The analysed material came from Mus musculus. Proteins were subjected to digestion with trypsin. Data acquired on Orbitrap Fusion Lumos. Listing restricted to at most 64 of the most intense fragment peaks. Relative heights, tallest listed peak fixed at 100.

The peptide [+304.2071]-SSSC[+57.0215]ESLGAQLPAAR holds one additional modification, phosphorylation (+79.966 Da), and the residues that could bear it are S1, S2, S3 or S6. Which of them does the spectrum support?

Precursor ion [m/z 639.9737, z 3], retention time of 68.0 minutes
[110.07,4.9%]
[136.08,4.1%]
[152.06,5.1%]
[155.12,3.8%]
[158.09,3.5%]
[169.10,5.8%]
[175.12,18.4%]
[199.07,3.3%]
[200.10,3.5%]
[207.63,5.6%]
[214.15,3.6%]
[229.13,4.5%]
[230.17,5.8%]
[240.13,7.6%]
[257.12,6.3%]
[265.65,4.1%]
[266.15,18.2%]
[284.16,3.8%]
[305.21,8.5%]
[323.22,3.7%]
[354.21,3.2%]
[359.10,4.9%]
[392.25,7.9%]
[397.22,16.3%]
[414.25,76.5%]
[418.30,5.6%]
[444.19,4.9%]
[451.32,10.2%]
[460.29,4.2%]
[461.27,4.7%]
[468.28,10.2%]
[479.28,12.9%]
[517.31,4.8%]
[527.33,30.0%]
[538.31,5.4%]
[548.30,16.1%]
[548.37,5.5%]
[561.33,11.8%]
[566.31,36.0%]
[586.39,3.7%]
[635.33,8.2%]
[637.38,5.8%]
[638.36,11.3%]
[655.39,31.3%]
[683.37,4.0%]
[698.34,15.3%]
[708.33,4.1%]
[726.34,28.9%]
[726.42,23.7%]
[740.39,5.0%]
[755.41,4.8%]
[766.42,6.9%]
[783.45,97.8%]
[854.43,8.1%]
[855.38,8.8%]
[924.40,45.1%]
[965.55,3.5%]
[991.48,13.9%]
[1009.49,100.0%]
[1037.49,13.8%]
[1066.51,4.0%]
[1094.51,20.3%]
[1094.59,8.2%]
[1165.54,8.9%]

S6 accounts for b3+ at 566.31, b4+ at 726.34 and b5+ at 855.38, which S3 cannot do. Take b2+ at 479.28, b3+ at 566.31 and b4+ at 726.34: this evidence fits S6 and not S2. The assignment to S6 agrees with b2+ at 479.28, b3+ at 566.31 and b4+ at 726.34, while the assignment to S1 does not. The modification is located at S6, i.e. [+304.2071]-SSSC[+57.0215]ES[+79.9663]LGAQLPAAR.

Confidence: 0.99
Labelled peaks:
158.09: y1-NH3+
169.10: PA internal
175.12: y1+
200.10: AQ internal
207.63: y4++
229.13: y2-NH3+
240.13: PAA internal
257.12: GAQ internal
305.21: cleaved tag
392.25: b1+
397.22: y4-NH3+
414.25: y4+
461.27: b2-H2O+
479.28: b2+
527.33: y5+
538.31: a3+
548.30: b3-H2O+
566.31: b3+
638.36: y6-NH3+
655.39: y6+
698.34: a4+
708.33: b4-H2O+
726.34: b4+
726.42: y7+
766.42: y8-NH3+
783.45: y8+
855.38: b5+
924.40: b6-H3PO4+
965.55: y10-H3PO4+
1037.49: b7-H3PO4+
1094.51: b8-H3PO4+
1094.59: y11-H3PO4+
1165.54: b9-H3PO4+